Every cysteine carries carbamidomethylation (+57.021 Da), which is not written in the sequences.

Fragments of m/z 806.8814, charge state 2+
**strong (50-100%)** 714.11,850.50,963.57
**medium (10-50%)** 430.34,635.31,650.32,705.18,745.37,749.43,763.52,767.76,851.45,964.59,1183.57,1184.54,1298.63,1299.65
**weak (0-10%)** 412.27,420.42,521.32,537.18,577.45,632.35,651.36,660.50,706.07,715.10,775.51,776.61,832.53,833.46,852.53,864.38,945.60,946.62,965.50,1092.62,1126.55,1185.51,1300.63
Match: ADKDGYITNNTGTSR
How sure: 0.99
Chemical formula: C65H105N21O27
Precursor mass error: -0.4 ppm
Residues the ladder does not order: A1-D2, G12-R15
Peak identities: b4-H2O 412.27, y4 420.42, b4 430.34, y5 521.32, b6-H2O 632.35, y6 635.31, b6 650.32, b6 isotope 651.36, y13-H2O 2+ 705.18, y13 2+ 714.11, b7-H2O 745.37, y7 749.43, b7 763.52, y8-H2O 832.53, y8-NH3 833.46, y8 850.50, y8 isotope 851.45, b8 864.38, y9-H2O 945.60, y9 963.57, y9 isotope 964.59, b10 1092.62, y10 1126.55, y11 1183.57, y11 isotope 1184.54, y12 1298.63, y12 isotope 1299.65

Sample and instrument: For digestion, trypsin was used. Instrument = LTQ Orbitrap Velos. Fragments were measured at unit resolution, so match them within 0.5 m/z.